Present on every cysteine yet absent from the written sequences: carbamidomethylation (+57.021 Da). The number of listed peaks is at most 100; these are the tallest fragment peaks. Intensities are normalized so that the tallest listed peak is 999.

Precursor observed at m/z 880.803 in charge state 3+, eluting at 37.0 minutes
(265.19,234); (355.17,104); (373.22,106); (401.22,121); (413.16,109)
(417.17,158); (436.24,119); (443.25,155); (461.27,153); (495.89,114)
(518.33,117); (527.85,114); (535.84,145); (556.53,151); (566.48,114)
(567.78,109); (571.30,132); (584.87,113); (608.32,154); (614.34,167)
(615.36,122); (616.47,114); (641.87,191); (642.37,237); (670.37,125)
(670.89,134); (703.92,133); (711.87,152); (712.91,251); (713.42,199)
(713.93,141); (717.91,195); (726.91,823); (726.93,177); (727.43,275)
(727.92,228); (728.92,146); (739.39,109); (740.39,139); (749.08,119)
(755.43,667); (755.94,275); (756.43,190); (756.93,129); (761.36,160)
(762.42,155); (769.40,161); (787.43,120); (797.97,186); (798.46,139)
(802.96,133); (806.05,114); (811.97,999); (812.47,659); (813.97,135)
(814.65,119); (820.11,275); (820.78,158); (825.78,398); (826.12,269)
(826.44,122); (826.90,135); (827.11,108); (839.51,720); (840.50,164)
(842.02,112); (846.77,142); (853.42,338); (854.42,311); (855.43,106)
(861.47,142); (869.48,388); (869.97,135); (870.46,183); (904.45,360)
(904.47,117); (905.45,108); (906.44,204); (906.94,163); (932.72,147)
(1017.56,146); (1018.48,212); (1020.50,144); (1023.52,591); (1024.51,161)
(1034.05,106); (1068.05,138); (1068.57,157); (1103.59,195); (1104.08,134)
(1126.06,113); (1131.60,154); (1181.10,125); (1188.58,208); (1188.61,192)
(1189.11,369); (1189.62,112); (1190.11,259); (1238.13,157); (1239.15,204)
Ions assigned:
265.19 y(2) +VF
436.24 y(4) +GN
608.32 y(6) +TA
904.45 y(9) +PAQ
1018.48 y(10) +N
1131.60 y(11) +I
1188.58 y(12) +G
839.51 b(9)
641.87 b(13)(2+)
670.37 b(14)(2+) +G
726.91 b(15)(2+) +I
755.43 b(16)(2+) +G
811.97 b(17)(2+) +I
869.48 b(18)(2+) +N
1189.11 b(25)(2+)
1238.13 b(26)(2+) +V
840.50 b(9) iso1
Best candidate: KVPAATSAIITNDGIGINPAQTAGNVF
Match confidence: 0.90
Alternative assignments: none found
Monoisotopic mass: 2639.3919 Da | Bonds covered: 11 of 26 | Protein: Ubiquitin-fold modifier 1 (UFM1, P61960) | Protein positions: 41-67 | Taxon: Homo sapiens | Order taken from the database: K1-I9, I10-D13, P19-Q21, T22-A23, G24-N25

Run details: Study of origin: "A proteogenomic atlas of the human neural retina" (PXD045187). Material from Homo sapiens was analysed. Proteogenomic atlas of the healthy human neural retina, combining long-read RNA sequencing, whole-genome sequencing and shotgun proteomics to find novel transcript and protein isoforms. Neural retina from three donors without visual impairment was digested with several proteases to maximise coverage and searched against a custom database of predicted novel open reading frames. The sample: material: neural retina; clinical group: healthy (no visual impairment). For digestion, chymotrypsin was used. Analysis was carried out on timsTOF Pro 2. Fragment m/z values are accurate only to about 0.5.